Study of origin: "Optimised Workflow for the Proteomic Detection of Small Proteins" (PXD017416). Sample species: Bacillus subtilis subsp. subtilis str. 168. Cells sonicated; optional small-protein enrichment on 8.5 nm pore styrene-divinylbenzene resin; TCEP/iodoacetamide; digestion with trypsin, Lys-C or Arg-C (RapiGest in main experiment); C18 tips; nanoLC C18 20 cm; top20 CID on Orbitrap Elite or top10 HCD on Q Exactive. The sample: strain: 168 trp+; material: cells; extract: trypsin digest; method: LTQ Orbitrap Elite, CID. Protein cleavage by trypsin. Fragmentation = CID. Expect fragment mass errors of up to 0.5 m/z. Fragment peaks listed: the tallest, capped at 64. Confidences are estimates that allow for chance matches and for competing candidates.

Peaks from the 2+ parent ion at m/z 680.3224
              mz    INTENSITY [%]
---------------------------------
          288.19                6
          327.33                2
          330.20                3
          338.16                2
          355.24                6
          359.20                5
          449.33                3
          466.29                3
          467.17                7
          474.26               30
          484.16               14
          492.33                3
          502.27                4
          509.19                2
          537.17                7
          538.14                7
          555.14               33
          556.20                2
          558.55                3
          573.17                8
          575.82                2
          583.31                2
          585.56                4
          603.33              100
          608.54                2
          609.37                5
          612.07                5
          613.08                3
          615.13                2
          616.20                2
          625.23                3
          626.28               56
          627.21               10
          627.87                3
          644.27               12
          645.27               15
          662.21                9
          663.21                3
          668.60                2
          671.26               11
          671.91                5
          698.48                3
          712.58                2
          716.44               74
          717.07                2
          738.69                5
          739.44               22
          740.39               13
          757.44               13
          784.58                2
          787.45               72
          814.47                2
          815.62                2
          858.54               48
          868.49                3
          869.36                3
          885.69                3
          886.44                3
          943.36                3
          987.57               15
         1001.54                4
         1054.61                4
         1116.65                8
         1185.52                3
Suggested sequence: ENEEAAIEDALR
Match confidence: confident, 99%
Mods: none | Molecular formula: C55H90N16O24 | Monoisotopic mass: 1358.6314 Da | Error: -0.8 ppm | Backbone bonds with an ion: 10 of 11 | Protein: Leucine dehydrogenase (yqiT, P54531) | Protein positions: 49-60 | Protein's organism: Bacillus subtilis | Precursor neutral mass: 1358.630 Da
Fragment annotation: {"y2": 288.19, "b3-H2O": 355.24, "y3": 359.20, "y4": 474.26, "b4-H2O": 484.16, "b4": 502.27, "b5-H2O": 555.14, "b5": 573.17, "y5": 603.33, "b6-H2O": 626.28, "b6": 644.27, "precursor-H2O 2+": 671.26, "y6-H2O": 698.48, "y6": 716.44, "b7-H2O": 739.44, "b7-H2O iso1": 740.39, "b7": 757.44, "y7": 787.45, "y8": 858.54, "b8-NH3": 869.36, "b8": 886.44, "y9": 987.57, "b9": 1001.54, "y10": 1116.65, "b11": 1185.52}